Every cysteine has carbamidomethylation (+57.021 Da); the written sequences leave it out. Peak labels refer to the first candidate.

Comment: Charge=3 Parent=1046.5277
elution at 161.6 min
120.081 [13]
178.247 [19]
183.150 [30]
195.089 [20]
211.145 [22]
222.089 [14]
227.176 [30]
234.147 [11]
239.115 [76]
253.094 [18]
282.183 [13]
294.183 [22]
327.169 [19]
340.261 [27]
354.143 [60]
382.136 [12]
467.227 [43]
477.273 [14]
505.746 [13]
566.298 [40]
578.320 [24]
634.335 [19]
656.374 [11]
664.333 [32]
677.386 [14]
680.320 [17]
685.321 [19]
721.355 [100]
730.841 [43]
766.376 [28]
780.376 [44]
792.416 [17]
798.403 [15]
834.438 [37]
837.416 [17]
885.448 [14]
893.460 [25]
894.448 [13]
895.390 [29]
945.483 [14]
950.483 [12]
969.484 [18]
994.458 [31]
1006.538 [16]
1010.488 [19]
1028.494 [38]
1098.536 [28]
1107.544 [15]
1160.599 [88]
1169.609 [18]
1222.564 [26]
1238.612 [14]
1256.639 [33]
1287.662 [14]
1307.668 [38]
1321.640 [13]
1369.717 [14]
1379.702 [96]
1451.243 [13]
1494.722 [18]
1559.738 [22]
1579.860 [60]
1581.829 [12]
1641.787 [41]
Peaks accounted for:
mz,ion
120.081,immonium F
282.183,int. PIA
294.183,y2
327.169,int. PTQ
664.333,y6
685.321,b7
721.355,y7
798.403,b8
834.438,y8
1010.488,b10-H2O
1028.494,b10
1107.544,b11-H2O
1160.599,y11
1307.668,y12
Top hit: SPITGNDLTEPIAFNLM(+15.99)FPTQIGPTGDFK
Confidence: highly likely
Other possibilities: nothing close
Modified residues: oxidation on M17
Chemical formula: C142H217N33O45S
Monoisotopic mass: 3136.5427 Da
Precursor error: +5.9 ppm
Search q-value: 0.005
Observed mass: 3136.561 Da

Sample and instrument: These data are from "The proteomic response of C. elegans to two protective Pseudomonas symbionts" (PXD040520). Material from Caenorhabditis elegans was analysed. Experimental condition: material: whole body; genotype: wild type; treatment: Pseudomonas lurida MYb11; time: 12 h post L4 (young adult); medium: peptone-free medium plates. Digested with trypsin. Acquisition: HCD on Orbitrap Fusion Lumos.